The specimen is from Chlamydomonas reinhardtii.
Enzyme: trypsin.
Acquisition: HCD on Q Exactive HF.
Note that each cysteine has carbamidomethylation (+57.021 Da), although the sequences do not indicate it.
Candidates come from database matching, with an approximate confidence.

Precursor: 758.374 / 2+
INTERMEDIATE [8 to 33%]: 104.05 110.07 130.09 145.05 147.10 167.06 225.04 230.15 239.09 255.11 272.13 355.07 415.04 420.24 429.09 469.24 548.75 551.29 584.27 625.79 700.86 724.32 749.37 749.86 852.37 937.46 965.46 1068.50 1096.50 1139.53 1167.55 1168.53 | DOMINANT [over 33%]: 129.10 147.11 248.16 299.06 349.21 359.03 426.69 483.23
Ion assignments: 147.11 y1 +K, 248.16 y2 +T, 349.21 y3 +T, 420.24 y4 +A, 551.29 y5 +M, 700.86 y11++, 272.13 b2 +DR, 724.32 b5 +HWE, 852.37 b6 +Q, 426.69 b6++, 965.46 b7 +L, 483.23 b7++, 1096.50 b8 +M, 548.75 b8++, 584.27 b9++ +A, 129.10 y1-H2O, 130.09 y1-NH3, 230.15 y2-H2O, 255.11 b2-NH3, 625.79 b10-H2O++, 937.46 a7, 1068.50 a8, 749.37 parent-H2O++, 749.86 parent-NH3++, 104.05 M immonium, 110.07 H immonium
Candidate sequences: {"DRHWEQLMATTK": 0.99}
Share of listed intensity explained: 68%; Observed mass: 1514.733 Da; Order not fixed by the main ion series: H3-E5